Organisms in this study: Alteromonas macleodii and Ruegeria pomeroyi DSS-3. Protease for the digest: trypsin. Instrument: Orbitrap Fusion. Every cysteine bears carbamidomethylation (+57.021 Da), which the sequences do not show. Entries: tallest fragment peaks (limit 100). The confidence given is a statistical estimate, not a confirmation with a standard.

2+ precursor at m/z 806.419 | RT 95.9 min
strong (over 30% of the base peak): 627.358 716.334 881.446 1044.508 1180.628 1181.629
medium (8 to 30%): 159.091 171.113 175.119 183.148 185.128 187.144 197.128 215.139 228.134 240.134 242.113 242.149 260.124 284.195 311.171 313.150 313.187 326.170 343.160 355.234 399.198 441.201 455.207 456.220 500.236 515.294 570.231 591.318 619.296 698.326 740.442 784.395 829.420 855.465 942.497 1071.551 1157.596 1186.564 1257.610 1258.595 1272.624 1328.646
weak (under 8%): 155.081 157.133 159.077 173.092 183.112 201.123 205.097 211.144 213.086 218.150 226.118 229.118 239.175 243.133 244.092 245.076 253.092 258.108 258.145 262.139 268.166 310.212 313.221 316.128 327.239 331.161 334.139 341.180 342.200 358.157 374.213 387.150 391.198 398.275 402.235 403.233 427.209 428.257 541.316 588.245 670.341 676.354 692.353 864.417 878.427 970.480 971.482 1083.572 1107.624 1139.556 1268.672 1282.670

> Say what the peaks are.
262.139 (y2 +DK); 399.198 (y3 +H); 456.220 (y4 +G); 716.334 (y6 +PY); 829.420 (y7 +L); 942.497 (y8 +L); 1071.551 (y9 +E); 1186.564 (y10 +D); 1257.610 (y11 +A); 1328.646 (y12 +A); 171.113 (b2 +LG); 284.195 (b3 +I); 355.234 (b4 +A); 670.341 (b7 +ADE); 698.326 (y6-H2O); 327.239 (a4); 242.149 (GIA internal); 258.108 (AAD internal); 313.187 (GIAA internal); 358.157 (DEL internal); 387.150 (AADE internal); 570.231 (PYGHD internal)

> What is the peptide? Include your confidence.
LGIAADELLPYGHDK
P(correct): 99%
Likely also present: AVSATPLDDIPGVGAAR, 2+, precursor 805.43. Ions: 175.119 (y1); 258.145 (b3); 374.213 (y4); 627.358 (y7); 740.442 (y8); 855.465 (y9); 1083.572 (y11); 1180.628 (y12)